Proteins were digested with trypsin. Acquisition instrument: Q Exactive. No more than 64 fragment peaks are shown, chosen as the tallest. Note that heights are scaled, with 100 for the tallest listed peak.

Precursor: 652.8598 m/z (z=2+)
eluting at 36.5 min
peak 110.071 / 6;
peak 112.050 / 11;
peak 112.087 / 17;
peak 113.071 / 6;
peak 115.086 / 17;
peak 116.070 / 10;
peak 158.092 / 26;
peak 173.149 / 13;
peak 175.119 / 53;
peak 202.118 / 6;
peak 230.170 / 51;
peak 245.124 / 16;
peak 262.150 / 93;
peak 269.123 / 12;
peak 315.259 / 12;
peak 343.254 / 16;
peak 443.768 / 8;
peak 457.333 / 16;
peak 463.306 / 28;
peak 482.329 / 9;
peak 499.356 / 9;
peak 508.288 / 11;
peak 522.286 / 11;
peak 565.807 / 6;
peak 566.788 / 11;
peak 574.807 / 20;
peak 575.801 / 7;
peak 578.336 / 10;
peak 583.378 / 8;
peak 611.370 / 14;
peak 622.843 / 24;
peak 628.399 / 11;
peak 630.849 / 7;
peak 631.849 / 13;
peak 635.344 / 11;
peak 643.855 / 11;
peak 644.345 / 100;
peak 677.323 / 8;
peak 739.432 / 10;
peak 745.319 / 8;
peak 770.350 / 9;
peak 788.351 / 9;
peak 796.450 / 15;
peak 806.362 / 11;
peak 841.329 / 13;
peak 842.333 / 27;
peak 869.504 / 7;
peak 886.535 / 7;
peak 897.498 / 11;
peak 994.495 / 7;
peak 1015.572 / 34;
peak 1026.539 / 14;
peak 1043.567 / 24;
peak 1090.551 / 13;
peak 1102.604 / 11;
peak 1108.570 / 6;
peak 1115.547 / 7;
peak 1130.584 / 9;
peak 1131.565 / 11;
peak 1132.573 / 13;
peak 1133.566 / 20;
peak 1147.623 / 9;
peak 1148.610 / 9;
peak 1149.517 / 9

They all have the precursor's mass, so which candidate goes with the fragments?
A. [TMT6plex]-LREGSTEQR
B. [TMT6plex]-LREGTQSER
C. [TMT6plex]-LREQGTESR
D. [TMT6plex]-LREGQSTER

C.

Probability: 0.98
Peak assignments: 112.087 R-NH3 immonium, 158.092 y1-NH3, 175.119 y1, 230.170 tag ion, 245.124 y2-NH3, 262.150 y2, 315.259 a1, 343.254 b1, 482.329 b2-NH3, 499.356 b2, 522.286 b7++, 565.807 b8++, 611.370 b3-NH3, 628.399 b3, 643.855 precursor-H2O++, 644.345 precursor-NH3++, 677.323 y6, 739.432 b4-NH3, 788.351 y7-H2O, 796.450 b5-NH3, 806.362 y7, 897.498 b6-NH3, 1015.572 a7, 1026.539 b7-NH3, 1043.567 b7, 1102.604 a8, 1130.584 b8